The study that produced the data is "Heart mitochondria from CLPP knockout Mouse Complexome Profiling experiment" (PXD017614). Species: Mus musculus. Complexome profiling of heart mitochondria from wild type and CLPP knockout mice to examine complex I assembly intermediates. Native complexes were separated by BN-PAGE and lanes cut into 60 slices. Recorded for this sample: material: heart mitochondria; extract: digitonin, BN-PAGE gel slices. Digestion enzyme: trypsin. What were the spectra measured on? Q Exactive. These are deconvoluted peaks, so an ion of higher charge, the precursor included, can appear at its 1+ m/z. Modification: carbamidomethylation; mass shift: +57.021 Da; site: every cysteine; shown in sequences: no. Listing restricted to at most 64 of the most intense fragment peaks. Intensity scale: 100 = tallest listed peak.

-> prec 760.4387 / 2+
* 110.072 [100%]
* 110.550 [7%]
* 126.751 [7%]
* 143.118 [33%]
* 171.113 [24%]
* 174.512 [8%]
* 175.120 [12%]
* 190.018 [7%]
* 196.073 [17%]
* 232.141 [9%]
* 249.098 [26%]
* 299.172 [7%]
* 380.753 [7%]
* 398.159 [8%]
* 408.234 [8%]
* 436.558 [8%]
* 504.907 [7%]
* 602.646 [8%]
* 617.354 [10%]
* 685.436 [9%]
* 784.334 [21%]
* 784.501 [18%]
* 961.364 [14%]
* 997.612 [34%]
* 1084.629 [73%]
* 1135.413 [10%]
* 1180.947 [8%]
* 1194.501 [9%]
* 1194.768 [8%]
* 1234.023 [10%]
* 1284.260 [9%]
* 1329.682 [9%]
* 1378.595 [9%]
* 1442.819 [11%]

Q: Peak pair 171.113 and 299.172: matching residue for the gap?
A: Spacing 128.059 -> glutamine (Q), residue mass 128.059.

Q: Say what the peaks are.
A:
mz,ion
175.120,y1
232.141,y2
685.436,y6
784.501,y7
997.612,y9
1084.629,y10
171.113,b2
299.172,b3
143.118,a2
110.072,immonium H

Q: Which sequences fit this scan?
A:
  AVQHSNVVINLIGR (very high, 99%)

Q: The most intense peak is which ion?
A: m/z 110.072 is assigned as immonium H, that is, the immonium ion of histidine.

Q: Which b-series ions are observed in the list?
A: b2 and b3.